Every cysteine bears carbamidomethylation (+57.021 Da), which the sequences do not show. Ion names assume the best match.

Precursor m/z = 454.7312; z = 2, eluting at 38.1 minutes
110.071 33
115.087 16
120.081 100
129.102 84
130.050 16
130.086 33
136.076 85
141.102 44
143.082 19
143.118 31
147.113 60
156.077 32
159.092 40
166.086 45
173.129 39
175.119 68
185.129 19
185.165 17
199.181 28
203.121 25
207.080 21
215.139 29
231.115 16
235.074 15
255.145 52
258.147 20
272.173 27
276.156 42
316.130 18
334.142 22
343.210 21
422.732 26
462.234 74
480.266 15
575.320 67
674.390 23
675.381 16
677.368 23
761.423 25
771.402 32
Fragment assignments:
mz,ion
129.102,y1-H2O
130.086,y1-NH3
147.113,y1
159.092,imm(W)
207.080,a2
235.074,b2
258.147,y2-H2O
276.156,y2
316.130,b3-H2O
334.142,b3
422.732,precursor-CH4SO 2+
462.234,y3
575.320,y4
674.390,y5
761.423,y6
Putative IDs:
  M(ox)SVIWEK: very high, 99%
Mods: oxidation on M1
Chemical formula: C41H65N9O12S
Calculated monoisotopic mass: 907.4473 Da
Precursor error: +0.6 ppm
Share of listed intensity explained: 40%
Backbone bonds with an ion: 6 of 6
Source protein: Dihydropyrimidinase (DPYS, Q14117)
Species: Homo sapiens

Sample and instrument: The sample comes from Homo sapiens. Experimental condition: material: laser-microdissected kidney biopsy tissue (FFPE); clinical group: idiopathic nephrotic syndrome. The sample was digested using trypsin. Instrument: Orbitrap Exploris 480; fragmentation: HCD.